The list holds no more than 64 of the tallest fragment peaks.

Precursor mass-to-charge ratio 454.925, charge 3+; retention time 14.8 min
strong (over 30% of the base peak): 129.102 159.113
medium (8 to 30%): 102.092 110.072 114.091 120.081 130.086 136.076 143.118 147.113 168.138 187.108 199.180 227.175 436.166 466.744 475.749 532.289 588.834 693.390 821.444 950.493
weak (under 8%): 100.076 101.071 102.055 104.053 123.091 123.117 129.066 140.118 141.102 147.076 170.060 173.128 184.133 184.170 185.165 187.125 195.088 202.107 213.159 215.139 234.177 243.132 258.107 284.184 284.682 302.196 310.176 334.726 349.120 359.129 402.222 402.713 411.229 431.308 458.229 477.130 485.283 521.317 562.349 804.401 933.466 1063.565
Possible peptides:
- SVLLEQMMRKK, 0.99
Mods: none; Elemental formula: C58H107N17O16S2; Backbone bonds with an ion: 8 of 10; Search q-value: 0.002; From protein: Regulator of nonsense transcripts 2 (UPF2, Q9HAU5); Residues: 725-735; Organism: Homo sapiens; Neutral mass: 1361.753 Da; Order not shown by the fragments: S1-V2, R9-K10
Peak annotations: 147.113 -> y1 +K, 431.308 -> y3 +RK, 562.349 -> y4 +M, 693.390 -> y5 +M, 821.444 -> y6 +Q, 411.229 -> y6²⁺, 950.493 -> y7 +E, 475.749 -> y7²⁺, 1063.565 -> y8 +L, 532.289 -> y8²⁺, 588.834 -> y9²⁺ +L, 187.108 -> b2 +SV, 129.102 -> y1-H2O, 130.086 -> y1-NH3, 402.713 -> y6-NH3²⁺, 933.466 -> y7-NH3, 466.744 -> y7-H2O²⁺, 159.113 -> a2, 185.165 -> int. VL-CO, 199.180 -> int. LL-CO, 213.159 -> int. VL, 215.139 -> int. LE-CO, 227.175 -> int. LL, 243.132 -> int. LE, 258.107 -> int. EQ, 101.071 -> immonium Q, 102.055 -> immonium E, 104.053 -> immonium M

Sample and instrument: The sample under study is from Homo sapiens. Undigested sample; no protease applied. The instrument in this experiment was Q Exactive HF.